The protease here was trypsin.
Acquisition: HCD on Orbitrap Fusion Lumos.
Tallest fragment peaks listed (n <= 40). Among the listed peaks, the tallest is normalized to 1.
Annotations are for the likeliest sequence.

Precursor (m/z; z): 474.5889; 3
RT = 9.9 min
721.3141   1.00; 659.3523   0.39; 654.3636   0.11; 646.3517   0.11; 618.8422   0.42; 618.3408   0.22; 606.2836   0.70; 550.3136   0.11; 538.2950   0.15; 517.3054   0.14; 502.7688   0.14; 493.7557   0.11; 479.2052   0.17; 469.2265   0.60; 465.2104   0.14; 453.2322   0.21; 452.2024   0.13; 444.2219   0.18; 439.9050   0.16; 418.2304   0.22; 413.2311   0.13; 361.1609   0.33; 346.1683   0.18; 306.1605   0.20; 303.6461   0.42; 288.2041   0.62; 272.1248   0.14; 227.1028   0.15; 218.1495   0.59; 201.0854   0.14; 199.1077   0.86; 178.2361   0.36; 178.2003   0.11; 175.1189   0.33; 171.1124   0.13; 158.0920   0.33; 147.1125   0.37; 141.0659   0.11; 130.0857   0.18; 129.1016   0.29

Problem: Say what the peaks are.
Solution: {"y1+": 147.11, "y2+": 218.15, "y4+": 418.23, "y5+": 517.31, "y6+": 618.34, "y10++": 550.31, "y11++": 618.84, "y12++": 654.36, "b6++": 346.17, "b8++": 453.23, "b9++": 502.77, "b10++": 538.30, "y1-H2O+": 129.10, "y1-NH3+": 130.09, "b8-H2O++": 444.22, "b9-H2O++": 493.76, "a2+": 158.09, "int. AEA": 272.12}

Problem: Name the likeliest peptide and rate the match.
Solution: NAHRPDITVAEAK, 99%

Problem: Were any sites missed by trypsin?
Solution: No site was missed.

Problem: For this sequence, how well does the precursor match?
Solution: The calculated m/z is 474.5880, so the error is +1.8 ppm.